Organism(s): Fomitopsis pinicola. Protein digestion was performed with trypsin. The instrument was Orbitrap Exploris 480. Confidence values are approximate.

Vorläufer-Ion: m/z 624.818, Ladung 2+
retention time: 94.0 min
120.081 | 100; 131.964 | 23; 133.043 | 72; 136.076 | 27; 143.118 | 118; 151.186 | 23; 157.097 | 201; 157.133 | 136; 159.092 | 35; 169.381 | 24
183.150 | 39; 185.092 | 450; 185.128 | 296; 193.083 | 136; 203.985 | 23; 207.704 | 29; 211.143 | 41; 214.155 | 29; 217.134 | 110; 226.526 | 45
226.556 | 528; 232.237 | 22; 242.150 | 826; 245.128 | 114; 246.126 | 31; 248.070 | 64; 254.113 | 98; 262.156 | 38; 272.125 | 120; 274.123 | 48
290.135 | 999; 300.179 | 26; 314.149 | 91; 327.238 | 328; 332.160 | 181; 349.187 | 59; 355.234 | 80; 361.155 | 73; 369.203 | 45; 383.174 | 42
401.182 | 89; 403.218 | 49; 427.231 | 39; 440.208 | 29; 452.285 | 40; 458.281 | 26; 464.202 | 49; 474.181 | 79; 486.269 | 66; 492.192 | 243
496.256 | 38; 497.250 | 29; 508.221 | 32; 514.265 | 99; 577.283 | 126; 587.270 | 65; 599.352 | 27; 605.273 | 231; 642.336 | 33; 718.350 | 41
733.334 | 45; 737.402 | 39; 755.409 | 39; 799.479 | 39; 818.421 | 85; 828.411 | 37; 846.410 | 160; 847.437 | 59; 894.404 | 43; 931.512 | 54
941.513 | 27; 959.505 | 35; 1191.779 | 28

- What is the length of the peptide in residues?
  12 residues.

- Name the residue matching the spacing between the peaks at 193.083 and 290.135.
  The residue matching the gap of 97.052 is proline (P), residue mass 97.053.

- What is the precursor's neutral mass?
  A neutral mass of 1247.621 Da follows from (m/z − 1.00728) × 2.

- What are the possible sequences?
  LAGLPFSC[+57.0215]LPSS
Conf.: 99%

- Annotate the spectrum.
  imm F	120.081
imm C(cam)	133.043
a(2)	157.133
b(2)	185.128
y(2)	193.083
a(3)	214.155
b(3)	242.150
y(3)-H2O	272.125
y(3)	290.135
internal PFS-H2O	314.149
a(4)	327.238
internal PFS	332.160
b(4)	355.234
internal SC[+57.0215]L	361.155
y(4)	403.218
b(5)	452.285
internal PFSC[+57.0215]	492.192
internal FSC[+57.0215]L	508.221
b(6)	599.352
internal PFSC[+57.0215]L	605.273
a(8)	818.421
b(8)-H2O	828.411
b(8)	846.410
y(8)	894.404
a(9)	931.512
b(9)	959.505

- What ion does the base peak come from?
  The peak at m/z 290.135 belongs to y(3), i.e. the last 3 residues (PSS), charge 1+.

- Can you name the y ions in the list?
  y2, y3, y4 and y8.

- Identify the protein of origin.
  Survival protein SurE-like phosphatase/nucleotidase domain-containing protein (FOMPIDRAFT_1016764, S8FP20, Fomitopsis schrenkii), residues 296 to 307 (not unique: other genes encoding it, 1).